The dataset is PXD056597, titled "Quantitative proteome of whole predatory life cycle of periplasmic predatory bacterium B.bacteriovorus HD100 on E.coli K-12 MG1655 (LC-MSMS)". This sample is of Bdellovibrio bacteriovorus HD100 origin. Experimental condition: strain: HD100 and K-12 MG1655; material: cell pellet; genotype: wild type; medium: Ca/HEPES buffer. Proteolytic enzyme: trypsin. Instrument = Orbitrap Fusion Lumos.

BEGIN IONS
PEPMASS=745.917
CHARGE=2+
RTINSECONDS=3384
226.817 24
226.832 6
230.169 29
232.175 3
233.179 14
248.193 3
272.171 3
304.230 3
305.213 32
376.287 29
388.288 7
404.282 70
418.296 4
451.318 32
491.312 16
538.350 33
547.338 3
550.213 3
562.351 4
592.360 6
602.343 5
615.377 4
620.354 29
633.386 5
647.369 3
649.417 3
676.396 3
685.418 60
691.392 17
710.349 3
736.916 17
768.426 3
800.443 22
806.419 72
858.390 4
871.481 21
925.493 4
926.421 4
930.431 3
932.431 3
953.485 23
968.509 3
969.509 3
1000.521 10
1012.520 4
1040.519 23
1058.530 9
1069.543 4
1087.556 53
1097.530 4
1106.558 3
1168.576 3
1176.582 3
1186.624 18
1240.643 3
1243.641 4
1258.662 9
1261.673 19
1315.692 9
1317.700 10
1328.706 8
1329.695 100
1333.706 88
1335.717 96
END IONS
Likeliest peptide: (+304.21)-VSEADFSK(+304.21)
Probability: 0.99
Could also be: none
Modified residues: a TMTpro tag on the N-terminus and a TMTpro tag on K8
Elemental formula: C54[13C]14H109N11[15N]4O21
Monoisotopic mass: 1489.8274 Da
Protein match: HAS ABC exporter outer membrane component (has, Q6MKZ8)
Neutral mass: 1489.819 Da
Stretches of unproven order: none
Peak labels: intact tag = 305.21, a1 = 376.29, b1 = 404.28, y1 = 451.32, b2 = 491.31, y2 = 538.35, a3 = 592.36, b3-H2O = 602.34, b3 = 620.35, y3 = 685.42, b4 = 691.39, p-H2O++ = 736.92, y4 = 800.44, b5 = 806.42, y5 = 871.48, a6 = 925.49, b6 = 953.49, y6 = 1000.52, a7 = 1012.52, b7 = 1040.52, y7-H2O = 1069.54, y7 = 1087.56